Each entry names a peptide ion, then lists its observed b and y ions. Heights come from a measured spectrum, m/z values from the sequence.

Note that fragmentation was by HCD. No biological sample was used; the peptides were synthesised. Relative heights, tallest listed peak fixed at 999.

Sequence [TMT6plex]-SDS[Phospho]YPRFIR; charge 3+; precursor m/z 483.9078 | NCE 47
175.12	999	y1+
288.20	140	y2+
317.20	230	b1+
344.72	140	y5++
426.25	50	y6++
432.23	599	b2+
435.27	390	y3+

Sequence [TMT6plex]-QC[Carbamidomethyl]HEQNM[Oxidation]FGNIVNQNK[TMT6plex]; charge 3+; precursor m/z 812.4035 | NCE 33
120.08	30	immonium F
309.69	10	y3++
328.16	90	b3++
358.23	90	b1+
366.71	40	y4++
376.28	390	y1+
392.68	180	b4++
416.25	20	y5++
456.71	360	b5++
490.32	559	y2+
513.73	959	b6++
518.26	130	b2+
587.25	879	b7++
618.38	380	y3+
655.32	270	b3+
660.79	250	b8++
689.30	250	b9++
732.42	999	y4+
746.32	819	b10++
784.36	250	b4+
802.86	280	b11++
831.49	699	y5+
852.40	30	b12++
909.42	20	b13++
912.42	150	b5+
944.57	130	y6+
1026.46	90	b6+
1058.62	80	y7+
1115.64	110	y8+
1173.50	30	b7+
1262.71	60	y9+

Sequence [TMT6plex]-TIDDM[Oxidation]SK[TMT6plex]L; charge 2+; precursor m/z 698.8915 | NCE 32
331.22	649	b1+
444.30	330	b2+
489.36	260	y2+
559.33	999	b3+
576.39	210	y3+
633.34	350	b7++
674.36	839	b4+
723.43	260	y4+
821.39	20	b5+
838.45	180	y5+
908.42	20	b6+
953.48	90	y6+
1066.57	70	y7+

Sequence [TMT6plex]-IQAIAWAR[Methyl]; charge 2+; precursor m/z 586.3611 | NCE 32
189.13	999	y1+
260.17	70	y2+
343.25	709	b1+
446.25	60	y3+
471.31	330	b2+
517.29	160	y4+
542.35	340	b3+
630.37	130	y5+
655.43	480	b4+
701.41	270	y6+
726.47	959	b5+
829.47	929	y7+
912.55	390	b6+
983.59	460	b7+

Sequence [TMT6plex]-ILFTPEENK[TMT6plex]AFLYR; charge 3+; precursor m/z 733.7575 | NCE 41
175.12	609	y1+
338.18	110	y2+
343.25	999	b1+
451.27	100	y3+
456.34	839	b2+
513.82	50	y6++
570.84	170	y7++
598.33	120	y4+
603.41	609	b3+
635.36	160	y8++
669.37	160	y5+
699.88	40	y9++
704.45	500	b4+
748.41	440	y10++
765.95	130	b9++
798.93	130	y11++
801.47	190	b10++
872.47	130	y12++
875.00	110	b11++
929.01	160	y13++
930.55	60	b6+
931.55	60	b12++
1013.08	50	b13++
1026.63	30	y6+
1059.59	40	b7+
1140.67	70	y7+
1173.64	30	b8+
1269.72	70	y8+
1398.76	50	y9+
1495.81	300	y10+
1596.86	50	y11+
1743.93	40	y12+
1857.01	10	y13+

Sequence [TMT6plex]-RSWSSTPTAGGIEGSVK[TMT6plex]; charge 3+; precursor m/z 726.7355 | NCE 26
373.71	20	b4++
374.72	50	y5++
376.28	450	y1+
386.27	20	b1+
417.23	50	b5++
431.27	30	y6++
467.75	120	b6++
475.34	200	y2+
488.29	10	y8++
562.38	210	y3+
566.80	260	b8++
602.32	390	b9++
619.40	889	y4+
622.86	300	y11++
630.83	310	b10++
659.34	709	b11++
673.38	40	y12++
715.88	959	b12++
716.90	100	y13++
748.44	899	y5+
780.40	999	b13++
808.92	250	b14++
833.45	30	b5+
852.43	200	b15++
853.45	40	y15++
861.52	90	y6+
901.97	130	b16++
918.55	140	y7+
934.49	180	b6+
975.57	320	y8+
1046.60	90	y9+
1132.59	50	b8+
1147.65	30	y10+
1203.63	70	b9+
1244.70	60	y11+
1260.65	60	b10+
1317.67	100	b11+
1430.76	50	b12+